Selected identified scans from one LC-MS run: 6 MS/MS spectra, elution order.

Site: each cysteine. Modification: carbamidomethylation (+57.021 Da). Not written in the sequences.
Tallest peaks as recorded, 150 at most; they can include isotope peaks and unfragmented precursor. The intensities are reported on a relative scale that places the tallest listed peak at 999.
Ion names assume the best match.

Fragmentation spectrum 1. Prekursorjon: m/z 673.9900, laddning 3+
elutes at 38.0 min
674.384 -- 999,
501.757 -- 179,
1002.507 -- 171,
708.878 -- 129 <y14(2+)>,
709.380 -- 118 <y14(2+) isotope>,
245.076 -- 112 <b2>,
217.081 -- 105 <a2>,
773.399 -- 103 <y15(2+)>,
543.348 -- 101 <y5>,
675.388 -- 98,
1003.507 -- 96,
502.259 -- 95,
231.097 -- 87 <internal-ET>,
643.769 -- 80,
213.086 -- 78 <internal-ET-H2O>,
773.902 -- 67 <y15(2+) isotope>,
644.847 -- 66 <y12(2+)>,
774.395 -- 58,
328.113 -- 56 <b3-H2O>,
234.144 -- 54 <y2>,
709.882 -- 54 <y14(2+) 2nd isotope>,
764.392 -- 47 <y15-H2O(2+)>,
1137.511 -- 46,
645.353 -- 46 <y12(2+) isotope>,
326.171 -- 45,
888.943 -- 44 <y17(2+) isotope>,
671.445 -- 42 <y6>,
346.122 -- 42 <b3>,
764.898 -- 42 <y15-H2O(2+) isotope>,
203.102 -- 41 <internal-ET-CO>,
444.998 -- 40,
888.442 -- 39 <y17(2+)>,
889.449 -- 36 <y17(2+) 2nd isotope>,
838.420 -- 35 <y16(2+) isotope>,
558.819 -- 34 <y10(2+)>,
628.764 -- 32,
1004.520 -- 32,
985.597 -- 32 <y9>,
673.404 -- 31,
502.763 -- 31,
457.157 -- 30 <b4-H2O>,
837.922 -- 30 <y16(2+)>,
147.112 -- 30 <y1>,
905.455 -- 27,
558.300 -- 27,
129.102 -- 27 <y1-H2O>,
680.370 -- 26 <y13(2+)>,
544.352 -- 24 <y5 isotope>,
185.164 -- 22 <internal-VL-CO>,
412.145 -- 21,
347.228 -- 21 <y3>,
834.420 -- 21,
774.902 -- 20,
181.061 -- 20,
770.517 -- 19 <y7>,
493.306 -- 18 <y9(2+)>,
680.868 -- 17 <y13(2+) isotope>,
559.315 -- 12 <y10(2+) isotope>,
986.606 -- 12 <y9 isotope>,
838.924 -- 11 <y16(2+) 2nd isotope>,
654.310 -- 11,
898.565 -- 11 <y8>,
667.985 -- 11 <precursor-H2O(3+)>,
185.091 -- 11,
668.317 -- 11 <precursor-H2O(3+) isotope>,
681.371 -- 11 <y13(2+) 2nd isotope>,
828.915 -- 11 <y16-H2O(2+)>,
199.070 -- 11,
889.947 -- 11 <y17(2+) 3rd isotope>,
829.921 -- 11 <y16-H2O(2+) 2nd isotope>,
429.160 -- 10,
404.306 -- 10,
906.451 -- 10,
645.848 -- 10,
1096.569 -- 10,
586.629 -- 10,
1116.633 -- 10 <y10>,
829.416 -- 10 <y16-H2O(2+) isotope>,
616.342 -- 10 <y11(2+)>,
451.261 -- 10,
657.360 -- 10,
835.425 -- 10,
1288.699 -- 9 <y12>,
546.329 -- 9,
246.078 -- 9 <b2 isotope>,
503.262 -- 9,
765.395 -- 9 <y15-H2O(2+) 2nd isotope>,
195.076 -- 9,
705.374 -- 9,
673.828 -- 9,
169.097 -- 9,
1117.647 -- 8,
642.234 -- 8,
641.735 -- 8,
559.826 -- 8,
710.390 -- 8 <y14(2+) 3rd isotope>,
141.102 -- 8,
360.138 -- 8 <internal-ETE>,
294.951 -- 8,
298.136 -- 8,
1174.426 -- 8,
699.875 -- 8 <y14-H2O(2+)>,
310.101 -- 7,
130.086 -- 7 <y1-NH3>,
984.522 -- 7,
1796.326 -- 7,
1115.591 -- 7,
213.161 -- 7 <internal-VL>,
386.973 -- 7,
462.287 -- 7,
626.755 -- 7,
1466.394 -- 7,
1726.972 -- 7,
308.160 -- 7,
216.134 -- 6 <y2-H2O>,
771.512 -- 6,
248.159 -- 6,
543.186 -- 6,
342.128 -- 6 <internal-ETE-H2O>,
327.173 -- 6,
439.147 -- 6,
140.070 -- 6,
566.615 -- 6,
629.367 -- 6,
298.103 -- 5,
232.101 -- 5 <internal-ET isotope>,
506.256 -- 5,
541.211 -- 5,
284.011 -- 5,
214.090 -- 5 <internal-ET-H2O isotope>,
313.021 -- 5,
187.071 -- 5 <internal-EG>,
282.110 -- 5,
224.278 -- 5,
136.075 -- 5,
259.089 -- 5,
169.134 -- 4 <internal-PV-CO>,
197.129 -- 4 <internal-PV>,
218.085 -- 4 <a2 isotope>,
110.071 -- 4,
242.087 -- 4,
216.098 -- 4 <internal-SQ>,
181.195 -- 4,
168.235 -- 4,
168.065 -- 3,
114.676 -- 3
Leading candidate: DETEEGAGDMSQVKPVLSK [very strong]
Monoisotopic mass: 2018.9467 Da
Protein match: C-Jun-amino-terminal kinase-interacting protein 3 (MAPK8IP3, Q9UPT6)
Taxon: Homo sapiens
Observed mass: 2018.948 Da

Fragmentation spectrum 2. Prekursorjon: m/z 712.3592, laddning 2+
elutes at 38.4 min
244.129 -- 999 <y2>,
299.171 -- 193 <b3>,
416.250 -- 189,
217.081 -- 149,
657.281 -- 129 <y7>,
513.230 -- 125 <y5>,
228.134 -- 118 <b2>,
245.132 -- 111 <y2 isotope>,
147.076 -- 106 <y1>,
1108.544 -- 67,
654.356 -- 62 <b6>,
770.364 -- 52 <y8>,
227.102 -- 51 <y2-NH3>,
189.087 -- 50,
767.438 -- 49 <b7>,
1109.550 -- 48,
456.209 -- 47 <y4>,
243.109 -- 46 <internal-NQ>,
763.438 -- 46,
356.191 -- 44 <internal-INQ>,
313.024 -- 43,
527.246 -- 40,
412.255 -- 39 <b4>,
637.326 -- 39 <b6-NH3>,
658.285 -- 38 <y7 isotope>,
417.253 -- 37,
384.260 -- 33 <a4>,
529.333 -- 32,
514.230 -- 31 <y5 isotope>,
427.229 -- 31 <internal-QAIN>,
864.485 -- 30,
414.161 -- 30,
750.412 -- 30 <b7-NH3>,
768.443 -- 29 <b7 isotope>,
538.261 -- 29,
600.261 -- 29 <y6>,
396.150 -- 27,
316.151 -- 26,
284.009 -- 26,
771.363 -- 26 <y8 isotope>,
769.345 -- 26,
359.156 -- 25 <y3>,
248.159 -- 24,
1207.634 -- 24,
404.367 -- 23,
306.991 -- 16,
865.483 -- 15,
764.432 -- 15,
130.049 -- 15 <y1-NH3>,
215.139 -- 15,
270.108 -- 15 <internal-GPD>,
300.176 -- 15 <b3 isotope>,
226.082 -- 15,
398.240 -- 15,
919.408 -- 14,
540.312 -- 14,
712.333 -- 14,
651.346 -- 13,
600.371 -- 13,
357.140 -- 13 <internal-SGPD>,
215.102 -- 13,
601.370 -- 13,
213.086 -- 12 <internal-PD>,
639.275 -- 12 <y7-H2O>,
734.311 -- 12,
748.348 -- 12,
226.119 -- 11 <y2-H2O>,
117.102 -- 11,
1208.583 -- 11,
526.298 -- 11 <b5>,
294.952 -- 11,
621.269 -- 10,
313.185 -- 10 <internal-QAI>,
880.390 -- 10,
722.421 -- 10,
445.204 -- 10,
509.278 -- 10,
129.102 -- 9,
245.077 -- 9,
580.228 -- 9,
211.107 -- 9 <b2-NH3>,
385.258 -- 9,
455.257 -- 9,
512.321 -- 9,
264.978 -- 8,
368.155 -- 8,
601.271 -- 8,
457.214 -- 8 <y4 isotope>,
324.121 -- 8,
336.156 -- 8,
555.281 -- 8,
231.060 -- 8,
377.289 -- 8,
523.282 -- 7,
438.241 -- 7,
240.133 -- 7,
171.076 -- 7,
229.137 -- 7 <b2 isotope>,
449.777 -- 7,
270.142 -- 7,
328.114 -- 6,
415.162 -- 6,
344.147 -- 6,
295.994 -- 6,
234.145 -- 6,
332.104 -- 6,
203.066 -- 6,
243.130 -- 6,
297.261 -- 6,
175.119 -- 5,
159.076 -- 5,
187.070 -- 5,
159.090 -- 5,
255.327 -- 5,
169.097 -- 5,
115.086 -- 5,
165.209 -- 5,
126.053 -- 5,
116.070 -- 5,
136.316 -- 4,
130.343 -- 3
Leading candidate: VQAINQLGSGPDPQ [very strong]
Monoisotopic mass: 1422.7103 Da
Protein match: Neural cell adhesion molecule L1-like protein (CHL1, O00533)
Taxon: Homo sapiens
Observed mass: 1422.704 Da

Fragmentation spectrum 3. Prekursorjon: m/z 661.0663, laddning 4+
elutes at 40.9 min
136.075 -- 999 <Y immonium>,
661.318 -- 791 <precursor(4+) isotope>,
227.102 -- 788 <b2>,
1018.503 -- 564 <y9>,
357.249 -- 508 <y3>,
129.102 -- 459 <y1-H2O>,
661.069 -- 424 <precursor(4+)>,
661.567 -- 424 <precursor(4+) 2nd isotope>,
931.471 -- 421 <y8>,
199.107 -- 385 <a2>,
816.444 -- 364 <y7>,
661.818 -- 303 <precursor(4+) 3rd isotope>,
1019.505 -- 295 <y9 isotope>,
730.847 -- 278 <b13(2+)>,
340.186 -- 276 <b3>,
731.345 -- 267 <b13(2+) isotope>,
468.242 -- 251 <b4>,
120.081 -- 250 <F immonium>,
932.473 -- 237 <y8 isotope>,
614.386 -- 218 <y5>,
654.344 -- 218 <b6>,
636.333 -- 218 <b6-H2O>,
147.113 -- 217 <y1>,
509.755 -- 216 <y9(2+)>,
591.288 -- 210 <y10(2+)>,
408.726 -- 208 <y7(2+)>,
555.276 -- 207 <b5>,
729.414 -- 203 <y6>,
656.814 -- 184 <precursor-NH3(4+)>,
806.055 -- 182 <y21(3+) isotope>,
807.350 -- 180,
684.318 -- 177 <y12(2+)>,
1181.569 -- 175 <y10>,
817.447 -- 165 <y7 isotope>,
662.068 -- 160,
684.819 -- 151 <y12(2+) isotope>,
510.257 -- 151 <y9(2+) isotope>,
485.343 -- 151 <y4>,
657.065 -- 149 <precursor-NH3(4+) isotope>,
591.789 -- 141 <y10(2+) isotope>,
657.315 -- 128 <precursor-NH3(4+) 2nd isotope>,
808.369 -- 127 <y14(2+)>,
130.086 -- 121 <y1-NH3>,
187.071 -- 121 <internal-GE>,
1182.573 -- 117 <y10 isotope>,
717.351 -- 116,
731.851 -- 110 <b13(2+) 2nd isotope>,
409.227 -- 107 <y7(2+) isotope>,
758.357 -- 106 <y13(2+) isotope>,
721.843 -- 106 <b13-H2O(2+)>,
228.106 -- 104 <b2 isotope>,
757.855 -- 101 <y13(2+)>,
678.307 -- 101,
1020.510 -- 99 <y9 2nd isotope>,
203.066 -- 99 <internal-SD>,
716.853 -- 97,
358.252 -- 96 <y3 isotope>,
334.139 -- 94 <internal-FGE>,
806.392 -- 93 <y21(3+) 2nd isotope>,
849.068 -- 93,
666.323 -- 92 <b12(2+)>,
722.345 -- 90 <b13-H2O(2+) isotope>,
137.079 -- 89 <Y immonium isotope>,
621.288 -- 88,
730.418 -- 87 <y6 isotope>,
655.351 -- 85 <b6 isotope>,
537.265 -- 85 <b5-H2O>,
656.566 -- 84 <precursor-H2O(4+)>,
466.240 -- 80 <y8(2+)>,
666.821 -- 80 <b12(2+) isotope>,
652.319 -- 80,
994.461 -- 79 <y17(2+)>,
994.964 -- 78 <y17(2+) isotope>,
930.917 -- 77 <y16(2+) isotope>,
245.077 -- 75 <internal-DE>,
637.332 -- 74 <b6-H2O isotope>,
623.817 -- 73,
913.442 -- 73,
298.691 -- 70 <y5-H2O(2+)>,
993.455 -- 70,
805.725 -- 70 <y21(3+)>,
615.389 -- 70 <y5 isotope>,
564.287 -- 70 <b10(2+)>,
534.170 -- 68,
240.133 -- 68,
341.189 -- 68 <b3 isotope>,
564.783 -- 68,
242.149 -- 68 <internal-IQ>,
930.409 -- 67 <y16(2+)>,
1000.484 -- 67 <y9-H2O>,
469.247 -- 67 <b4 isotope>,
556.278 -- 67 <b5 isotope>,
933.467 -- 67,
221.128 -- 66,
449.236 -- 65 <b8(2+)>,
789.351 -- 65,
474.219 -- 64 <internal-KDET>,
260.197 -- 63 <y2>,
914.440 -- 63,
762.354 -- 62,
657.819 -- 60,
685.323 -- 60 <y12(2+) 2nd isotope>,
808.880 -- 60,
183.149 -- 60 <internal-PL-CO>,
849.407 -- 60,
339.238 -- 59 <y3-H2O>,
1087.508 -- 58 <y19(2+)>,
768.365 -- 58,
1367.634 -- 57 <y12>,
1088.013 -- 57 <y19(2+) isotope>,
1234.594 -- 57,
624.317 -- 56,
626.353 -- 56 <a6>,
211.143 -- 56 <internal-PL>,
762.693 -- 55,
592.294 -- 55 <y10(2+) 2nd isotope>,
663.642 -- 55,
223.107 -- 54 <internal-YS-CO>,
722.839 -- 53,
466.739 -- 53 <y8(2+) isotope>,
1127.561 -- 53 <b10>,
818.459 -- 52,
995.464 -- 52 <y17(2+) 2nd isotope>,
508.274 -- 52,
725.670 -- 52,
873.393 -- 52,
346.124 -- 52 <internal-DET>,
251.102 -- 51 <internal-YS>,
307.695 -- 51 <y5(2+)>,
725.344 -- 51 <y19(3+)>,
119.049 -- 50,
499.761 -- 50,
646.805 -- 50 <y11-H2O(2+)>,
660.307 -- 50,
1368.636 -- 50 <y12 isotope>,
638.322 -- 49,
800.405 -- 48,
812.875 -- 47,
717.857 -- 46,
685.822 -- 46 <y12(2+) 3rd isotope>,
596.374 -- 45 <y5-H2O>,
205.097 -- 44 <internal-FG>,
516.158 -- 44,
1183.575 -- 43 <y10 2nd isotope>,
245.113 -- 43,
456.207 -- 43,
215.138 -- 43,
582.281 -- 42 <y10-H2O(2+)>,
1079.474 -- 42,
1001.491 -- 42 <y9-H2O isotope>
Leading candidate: PEIQSVKDETFGEYSDSDEKPLK [very strong]
Monoisotopic mass: 2640.2443 Da
Protein match: Neural cell adhesion molecule L1-like protein (CHL1, O00533)
Taxon: Homo sapiens
Observed mass: 2640.236 Da

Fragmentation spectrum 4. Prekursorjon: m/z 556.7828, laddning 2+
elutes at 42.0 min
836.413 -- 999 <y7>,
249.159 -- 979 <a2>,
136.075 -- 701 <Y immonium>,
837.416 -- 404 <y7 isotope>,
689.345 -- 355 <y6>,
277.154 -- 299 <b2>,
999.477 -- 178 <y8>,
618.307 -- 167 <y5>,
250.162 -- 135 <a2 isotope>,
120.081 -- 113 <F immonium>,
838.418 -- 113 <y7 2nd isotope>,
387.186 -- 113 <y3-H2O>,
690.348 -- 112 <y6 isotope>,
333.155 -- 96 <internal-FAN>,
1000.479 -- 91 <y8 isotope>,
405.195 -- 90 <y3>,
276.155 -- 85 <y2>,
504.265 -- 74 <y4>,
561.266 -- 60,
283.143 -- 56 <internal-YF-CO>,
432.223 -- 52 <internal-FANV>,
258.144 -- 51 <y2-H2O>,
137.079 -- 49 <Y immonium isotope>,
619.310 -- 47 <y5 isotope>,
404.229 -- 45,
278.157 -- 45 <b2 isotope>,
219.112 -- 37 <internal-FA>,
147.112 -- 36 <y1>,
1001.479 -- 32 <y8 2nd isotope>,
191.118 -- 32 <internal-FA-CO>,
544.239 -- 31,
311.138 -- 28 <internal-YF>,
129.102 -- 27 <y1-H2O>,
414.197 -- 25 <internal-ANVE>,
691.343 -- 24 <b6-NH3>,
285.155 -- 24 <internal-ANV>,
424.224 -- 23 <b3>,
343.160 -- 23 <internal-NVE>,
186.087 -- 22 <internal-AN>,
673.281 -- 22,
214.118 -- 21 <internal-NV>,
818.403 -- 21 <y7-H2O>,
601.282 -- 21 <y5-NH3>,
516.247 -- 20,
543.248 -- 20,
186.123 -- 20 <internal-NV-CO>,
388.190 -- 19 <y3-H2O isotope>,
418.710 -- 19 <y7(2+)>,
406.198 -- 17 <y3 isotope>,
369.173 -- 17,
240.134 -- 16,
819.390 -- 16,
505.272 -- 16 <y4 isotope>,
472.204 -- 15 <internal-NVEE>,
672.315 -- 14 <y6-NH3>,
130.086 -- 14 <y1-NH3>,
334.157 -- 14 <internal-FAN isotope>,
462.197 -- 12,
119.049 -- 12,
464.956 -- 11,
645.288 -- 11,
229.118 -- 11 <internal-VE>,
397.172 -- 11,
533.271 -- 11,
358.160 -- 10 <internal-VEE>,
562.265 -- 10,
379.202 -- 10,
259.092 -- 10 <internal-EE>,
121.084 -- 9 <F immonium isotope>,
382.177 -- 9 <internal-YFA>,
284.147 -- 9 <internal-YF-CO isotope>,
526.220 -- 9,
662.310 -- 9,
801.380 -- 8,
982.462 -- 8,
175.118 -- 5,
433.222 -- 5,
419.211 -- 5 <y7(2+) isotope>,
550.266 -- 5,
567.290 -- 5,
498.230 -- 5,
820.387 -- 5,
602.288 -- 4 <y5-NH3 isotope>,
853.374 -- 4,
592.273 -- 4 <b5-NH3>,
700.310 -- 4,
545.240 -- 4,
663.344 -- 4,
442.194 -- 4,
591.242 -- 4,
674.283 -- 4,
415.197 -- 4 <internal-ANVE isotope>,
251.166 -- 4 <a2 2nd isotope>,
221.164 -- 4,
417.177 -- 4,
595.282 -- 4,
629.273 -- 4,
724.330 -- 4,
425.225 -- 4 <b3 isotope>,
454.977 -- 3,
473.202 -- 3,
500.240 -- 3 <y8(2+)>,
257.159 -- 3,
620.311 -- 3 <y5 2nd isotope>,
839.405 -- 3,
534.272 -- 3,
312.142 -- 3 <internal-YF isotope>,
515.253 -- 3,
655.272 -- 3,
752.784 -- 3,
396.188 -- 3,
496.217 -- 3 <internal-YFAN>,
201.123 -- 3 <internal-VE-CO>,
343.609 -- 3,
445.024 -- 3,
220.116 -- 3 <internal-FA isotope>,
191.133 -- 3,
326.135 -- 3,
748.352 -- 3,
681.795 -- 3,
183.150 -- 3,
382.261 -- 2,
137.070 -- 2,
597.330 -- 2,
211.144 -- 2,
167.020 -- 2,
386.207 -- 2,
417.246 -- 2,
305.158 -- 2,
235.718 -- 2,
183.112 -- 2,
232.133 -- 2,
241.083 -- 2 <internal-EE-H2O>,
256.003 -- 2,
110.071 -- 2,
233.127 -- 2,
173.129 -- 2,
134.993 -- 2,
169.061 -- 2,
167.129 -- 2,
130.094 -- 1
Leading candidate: LYFANVEEK [very strong]
Monoisotopic mass: 1111.5550 Da
Protein match: Neural cell adhesion molecule L1-like protein (CHL1, O00533)
Taxon: Homo sapiens
Observed mass: 1111.551 Da

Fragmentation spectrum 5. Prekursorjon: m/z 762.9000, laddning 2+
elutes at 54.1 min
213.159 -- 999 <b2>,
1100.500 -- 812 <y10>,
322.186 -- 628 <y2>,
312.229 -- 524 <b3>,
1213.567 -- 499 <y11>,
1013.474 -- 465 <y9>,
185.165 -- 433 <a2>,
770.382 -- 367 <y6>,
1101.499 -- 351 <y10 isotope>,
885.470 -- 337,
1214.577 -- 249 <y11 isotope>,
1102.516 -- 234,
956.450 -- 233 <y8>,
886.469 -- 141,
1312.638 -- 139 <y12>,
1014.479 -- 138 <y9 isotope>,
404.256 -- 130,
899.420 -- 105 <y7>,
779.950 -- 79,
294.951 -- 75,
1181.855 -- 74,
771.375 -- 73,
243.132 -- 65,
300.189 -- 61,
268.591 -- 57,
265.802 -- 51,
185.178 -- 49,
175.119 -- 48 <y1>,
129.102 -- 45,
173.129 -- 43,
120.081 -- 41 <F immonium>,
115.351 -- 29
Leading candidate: VLVLSGGEGYIDFR [strong]
Monoisotopic mass: 1523.7984 Da
Protein match: C-Jun-amino-terminal kinase-interacting protein 3 (MAPK8IP3, Q9UPT6)
Taxon: Homo sapiens
Observed mass: 1523.785 Da

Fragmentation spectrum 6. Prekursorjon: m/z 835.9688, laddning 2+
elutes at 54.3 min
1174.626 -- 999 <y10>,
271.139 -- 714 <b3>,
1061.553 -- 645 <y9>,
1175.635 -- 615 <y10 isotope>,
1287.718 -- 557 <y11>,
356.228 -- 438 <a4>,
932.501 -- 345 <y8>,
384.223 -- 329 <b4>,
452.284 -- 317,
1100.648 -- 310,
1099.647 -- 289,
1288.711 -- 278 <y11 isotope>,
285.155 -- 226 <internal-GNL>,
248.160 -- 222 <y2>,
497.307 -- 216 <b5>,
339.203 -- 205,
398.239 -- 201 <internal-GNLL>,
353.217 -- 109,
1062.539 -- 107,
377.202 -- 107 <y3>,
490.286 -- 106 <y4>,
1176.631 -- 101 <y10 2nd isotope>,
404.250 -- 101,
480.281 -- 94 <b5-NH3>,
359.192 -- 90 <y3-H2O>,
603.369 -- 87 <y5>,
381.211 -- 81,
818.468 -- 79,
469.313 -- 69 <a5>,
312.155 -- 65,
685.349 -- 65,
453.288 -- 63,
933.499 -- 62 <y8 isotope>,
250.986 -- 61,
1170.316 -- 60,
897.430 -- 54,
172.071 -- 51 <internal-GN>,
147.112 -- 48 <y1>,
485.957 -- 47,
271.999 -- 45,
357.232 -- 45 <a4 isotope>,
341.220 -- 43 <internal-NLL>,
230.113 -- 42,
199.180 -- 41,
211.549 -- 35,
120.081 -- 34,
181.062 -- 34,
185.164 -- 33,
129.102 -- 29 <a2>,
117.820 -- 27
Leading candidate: VGNLLLENSQLLETK [very strong]
Monoisotopic mass: 1669.9251 Da
Protein match: C-Jun-amino-terminal kinase-interacting protein 3 (MAPK8IP3, Q9UPT6)
Taxon: Homo sapiens
Observed mass: 1669.923 Da

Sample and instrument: The origin of the sample is Homo sapiens. MS/MS fragmentation: HCD.